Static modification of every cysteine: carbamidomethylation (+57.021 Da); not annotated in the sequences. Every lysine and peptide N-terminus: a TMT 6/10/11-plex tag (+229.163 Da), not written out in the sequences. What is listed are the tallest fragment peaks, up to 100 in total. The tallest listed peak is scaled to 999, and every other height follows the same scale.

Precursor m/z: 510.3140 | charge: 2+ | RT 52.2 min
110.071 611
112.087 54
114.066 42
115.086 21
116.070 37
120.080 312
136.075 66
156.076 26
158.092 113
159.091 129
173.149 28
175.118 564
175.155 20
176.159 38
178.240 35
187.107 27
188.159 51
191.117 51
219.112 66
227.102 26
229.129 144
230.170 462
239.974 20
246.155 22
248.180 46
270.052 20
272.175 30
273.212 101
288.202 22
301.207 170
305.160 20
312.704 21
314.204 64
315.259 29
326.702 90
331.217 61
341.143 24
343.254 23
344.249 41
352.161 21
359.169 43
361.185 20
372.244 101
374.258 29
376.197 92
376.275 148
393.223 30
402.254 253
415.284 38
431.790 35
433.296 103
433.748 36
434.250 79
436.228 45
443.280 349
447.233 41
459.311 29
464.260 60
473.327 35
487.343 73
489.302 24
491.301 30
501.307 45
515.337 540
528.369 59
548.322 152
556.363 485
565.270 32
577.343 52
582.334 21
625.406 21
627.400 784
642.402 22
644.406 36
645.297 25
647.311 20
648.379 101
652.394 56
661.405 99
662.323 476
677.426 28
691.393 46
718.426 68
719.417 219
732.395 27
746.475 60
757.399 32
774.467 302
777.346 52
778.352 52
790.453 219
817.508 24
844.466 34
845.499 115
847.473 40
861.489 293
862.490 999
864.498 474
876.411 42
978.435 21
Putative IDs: {"AAAIAFAR": 0.99}
Mods: only the fixed ones; Chemical formula: C44[13C]4H79N12[15N]O11; Precursor mass error: +0.8 ppm; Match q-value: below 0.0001; Precursor neutral mass: 1018.613 Da; Order taken from the database: none
What each peak is:
immonium R-NH3	112.09
immonium F	120.08
y1-NH3	158.09
y1	175.12
y2-NH3	229.13
cleaved tag	230.17
y2	246.16
a1	273.21
b1	301.21
a2	344.25
b2	372.24
y3-NH3	376.20
y3	393.22
a3	415.28
b3	443.28
y4-NH3	447.23
y4	464.26
prec-H2O++	501.31
a4	528.37
b4	556.36
y5	577.34
b5	627.40
y6	648.38
y7	719.42
a6	746.48
b6	774.47
a7	817.51
b7	845.50

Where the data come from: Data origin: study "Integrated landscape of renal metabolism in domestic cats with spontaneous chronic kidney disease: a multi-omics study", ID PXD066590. The sample material stems from Felis catus. The sample: material: kidney cortex. The proteins underwent trypsin digestion. Measurements were performed with Orbitrap Fusion Lumos as the instrument.